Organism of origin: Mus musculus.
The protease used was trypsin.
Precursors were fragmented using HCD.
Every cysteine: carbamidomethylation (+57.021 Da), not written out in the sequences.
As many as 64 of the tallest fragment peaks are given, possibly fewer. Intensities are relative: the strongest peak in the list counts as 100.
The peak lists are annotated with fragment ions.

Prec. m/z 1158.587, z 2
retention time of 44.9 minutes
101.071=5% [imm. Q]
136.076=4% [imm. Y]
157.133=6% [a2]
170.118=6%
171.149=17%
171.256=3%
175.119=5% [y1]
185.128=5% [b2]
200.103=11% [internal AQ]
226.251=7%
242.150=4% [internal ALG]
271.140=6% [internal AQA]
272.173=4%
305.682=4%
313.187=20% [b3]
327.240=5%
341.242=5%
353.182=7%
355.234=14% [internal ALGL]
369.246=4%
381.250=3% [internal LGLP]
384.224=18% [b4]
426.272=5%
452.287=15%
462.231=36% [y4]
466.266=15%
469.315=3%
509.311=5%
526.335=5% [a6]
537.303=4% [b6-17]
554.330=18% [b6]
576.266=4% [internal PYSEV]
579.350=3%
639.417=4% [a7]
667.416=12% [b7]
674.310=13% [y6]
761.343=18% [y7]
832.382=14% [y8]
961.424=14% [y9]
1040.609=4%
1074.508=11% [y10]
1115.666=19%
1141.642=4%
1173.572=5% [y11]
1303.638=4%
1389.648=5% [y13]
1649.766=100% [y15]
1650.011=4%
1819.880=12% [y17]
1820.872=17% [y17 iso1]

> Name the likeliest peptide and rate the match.
LAQALGLPYSEVIEASPDGTER (99%)

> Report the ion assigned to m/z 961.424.
The peak at m/z 961.424 is assigned to y9, which represents the last 9 residues (EASPDGTER), charge 1+.

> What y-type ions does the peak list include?
y1, y4, y6, y7, y8, y9, y10, y11, y13, y15 and y17.